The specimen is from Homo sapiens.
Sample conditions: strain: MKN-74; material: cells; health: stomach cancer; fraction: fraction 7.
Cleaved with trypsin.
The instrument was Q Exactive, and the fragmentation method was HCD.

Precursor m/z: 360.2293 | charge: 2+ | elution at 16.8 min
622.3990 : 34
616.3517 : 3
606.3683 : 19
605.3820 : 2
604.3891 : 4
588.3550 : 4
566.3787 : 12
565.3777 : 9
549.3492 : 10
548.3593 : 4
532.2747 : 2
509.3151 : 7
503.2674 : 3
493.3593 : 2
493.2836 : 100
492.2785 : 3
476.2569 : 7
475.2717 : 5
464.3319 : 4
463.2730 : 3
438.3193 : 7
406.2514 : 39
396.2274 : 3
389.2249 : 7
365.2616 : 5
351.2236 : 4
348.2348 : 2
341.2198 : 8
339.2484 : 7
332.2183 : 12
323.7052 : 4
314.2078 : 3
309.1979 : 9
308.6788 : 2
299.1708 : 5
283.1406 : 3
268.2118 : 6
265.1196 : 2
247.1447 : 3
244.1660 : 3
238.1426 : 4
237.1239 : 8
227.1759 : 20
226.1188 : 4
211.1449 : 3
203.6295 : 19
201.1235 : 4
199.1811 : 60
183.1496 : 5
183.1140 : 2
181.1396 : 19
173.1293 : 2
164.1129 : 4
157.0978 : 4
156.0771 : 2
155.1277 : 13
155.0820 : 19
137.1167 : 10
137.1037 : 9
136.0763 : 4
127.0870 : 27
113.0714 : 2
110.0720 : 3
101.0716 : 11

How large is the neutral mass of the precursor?
It comes to 718.444 Da, via (m/z − 1.00728) × 2.

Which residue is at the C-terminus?
R (arginine).

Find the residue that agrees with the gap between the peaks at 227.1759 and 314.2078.
Observed 87.0319, residue mass 87.0320, matched to serine (S).

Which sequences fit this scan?
LLSPGAR(+6)
Estimated probability: 0.99
Also possible: nothing close

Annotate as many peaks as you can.
493.2836	y5
199.1811	a2
406.2514	y4
127.0870	internal PG-CO
227.1759	b2
606.3683	y6
203.6295	y4²⁺
181.1396	y1
155.0820	internal PG
309.1979	y3
389.2249	y4-NH3
476.2569	y5-NH3
475.2717	y5-H2O
238.1426	y5-H2O²⁺
201.1235	internal LS
588.3550	y6-H2O
351.2236	precursor-H2O²⁺
226.1188	internal PGA
164.1129	y1-NH3
247.1447	y5²⁺
314.2078	b3
173.1293	internal LS-CO
183.1140	internal LS-H2O